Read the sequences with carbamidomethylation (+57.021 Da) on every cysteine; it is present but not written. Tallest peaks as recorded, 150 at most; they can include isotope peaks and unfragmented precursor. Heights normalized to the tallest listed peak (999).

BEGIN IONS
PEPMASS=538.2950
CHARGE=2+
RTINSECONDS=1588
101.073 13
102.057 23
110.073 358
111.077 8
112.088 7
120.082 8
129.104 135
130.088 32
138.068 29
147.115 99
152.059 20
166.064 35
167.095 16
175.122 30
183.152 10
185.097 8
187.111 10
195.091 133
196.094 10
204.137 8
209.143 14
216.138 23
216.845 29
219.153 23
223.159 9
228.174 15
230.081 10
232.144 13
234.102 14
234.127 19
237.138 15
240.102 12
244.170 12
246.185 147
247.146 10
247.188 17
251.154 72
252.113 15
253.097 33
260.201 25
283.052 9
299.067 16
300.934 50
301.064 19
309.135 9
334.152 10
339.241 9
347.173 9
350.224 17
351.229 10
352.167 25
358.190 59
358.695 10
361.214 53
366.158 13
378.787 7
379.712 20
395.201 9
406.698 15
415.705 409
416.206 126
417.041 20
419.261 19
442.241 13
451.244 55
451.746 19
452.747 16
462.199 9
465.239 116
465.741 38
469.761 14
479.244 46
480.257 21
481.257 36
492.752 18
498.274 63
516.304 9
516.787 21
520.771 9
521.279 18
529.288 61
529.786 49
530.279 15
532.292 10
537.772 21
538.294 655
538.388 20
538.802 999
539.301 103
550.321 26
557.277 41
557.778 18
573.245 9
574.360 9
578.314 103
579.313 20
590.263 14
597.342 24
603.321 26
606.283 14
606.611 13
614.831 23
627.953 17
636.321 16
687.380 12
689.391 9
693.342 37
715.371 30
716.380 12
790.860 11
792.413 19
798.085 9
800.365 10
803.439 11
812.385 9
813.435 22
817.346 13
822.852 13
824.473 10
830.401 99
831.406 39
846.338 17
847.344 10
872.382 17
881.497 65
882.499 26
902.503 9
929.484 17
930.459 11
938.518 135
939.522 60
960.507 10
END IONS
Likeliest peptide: HGGGGIVHDVK
Match probability: 99%
Mods: none | Theoretical neutral mass: 1074.5570 Da | Precursor error: +17.1 ppm | Matched intensity: 59% | Cleavages seen: 10 of 10 | Neutral mass: 1074.575 Da | Cleavage: one end was not made by the enzyme
Assigned peaks: 110.073 = imm. H; 111.077 = imm. H isotope; 129.104 = y1-H2O+; 130.088 = y1-NH3+; 147.115 = y1+; 167.095 = a2+; 195.091 = b2+; 196.094 = b2+ isotope; 209.143 = internal-VH-CO; 228.174 = y2-H2O+; 234.102 = b3-H2O+; 237.138 = internal-VH; 246.185 = y2+; 247.188 = y2+ isotope; 252.113 = b3+; 253.097 = internal-HD; 309.135 = b4+; 350.224 = internal-IVH; 352.167 = internal-VHD; 358.190 = b8++; 358.695 = b8++ isotope; 361.214 = y3+; 366.158 = b5+; 406.698 = b9-H2O++; 415.705 = b9++; 416.206 = b9++ isotope; 451.244 = a6+; 465.239 = b10++; 465.741 = b10++ isotope; 469.761 = y10++; 479.244 = b6+; 498.274 = y4+; 529.288 = precursor-H2O++; 529.786 = precursor-H2O++ isotope; 538.294 = precursor++; 550.321 = a7+; 578.314 = b7+; 579.313 = b7+ isotope; 597.342 = y5+; 687.380 = a8+; 715.371 = b8+; 716.380 = b8+ isotope; 812.385 = b9-H2O+; 824.473 = y8+; 830.401 = b9+; 831.406 = b9+ isotope; 881.497 = y9+; 882.499 = y9+ isotope; 938.518 = y10+; 939.522 = y10+ isotope

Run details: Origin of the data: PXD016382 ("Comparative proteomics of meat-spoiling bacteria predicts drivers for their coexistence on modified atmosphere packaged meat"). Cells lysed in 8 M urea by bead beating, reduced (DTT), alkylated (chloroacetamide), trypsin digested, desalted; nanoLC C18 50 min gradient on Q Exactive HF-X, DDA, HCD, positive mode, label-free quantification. Sample details: material: bacterial cells; medium: meat simulation medium; time: exponential growth phase. The proteins underwent trypsin digestion. Mass spectrometer: Q Exactive HF-X. Fragmentation method: HCD.